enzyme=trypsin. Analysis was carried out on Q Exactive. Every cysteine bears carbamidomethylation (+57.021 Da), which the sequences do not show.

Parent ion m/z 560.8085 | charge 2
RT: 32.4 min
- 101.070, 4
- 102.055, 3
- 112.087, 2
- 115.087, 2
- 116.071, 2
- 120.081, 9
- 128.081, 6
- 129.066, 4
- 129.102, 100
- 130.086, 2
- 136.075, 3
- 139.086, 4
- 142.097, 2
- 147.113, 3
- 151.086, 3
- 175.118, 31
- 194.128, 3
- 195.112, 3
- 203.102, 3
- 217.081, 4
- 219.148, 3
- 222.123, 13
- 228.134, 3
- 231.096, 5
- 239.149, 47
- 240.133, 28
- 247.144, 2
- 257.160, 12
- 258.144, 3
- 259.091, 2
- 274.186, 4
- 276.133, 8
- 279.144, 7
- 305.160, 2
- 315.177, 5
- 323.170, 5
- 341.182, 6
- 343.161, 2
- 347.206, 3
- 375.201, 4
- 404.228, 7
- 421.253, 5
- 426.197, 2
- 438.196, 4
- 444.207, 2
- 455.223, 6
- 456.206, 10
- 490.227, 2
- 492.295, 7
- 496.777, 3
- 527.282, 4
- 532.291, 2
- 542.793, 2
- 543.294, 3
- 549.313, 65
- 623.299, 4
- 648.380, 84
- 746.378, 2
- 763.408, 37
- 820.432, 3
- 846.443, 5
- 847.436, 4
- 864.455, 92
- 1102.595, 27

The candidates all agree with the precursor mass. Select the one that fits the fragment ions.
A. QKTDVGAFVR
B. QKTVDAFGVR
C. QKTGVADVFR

Answer: A
Ion matches (b and y): 11 for A, 8 for B and 6 for C.

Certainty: very high
Labelled peaks:
175.12	y1
274.19	y2
421.25	y3
492.30	y4
549.31	y5
648.38	y6
763.41	y7
864.46	y8
496.78	y9²⁺
257.16	b2
847.44	b8
404.23	y3-NH3
532.29	y5-NH3
746.38	y7-NH3
846.44	y8-H2O
239.15	b2-H2O
240.13	b2-NH3
341.18	b3-NH3
455.22	b4-H2O
456.21	b4-NH3
101.07	a1
129.07	internal GA
217.08	internal TD
219.15	internal FV-CO
228.13	internal VGA
247.14	internal FV
276.13	internal GAF
343.16	internal DVGA
375.20	internal VGAF
112.09	imm R-NH3
120.08	imm F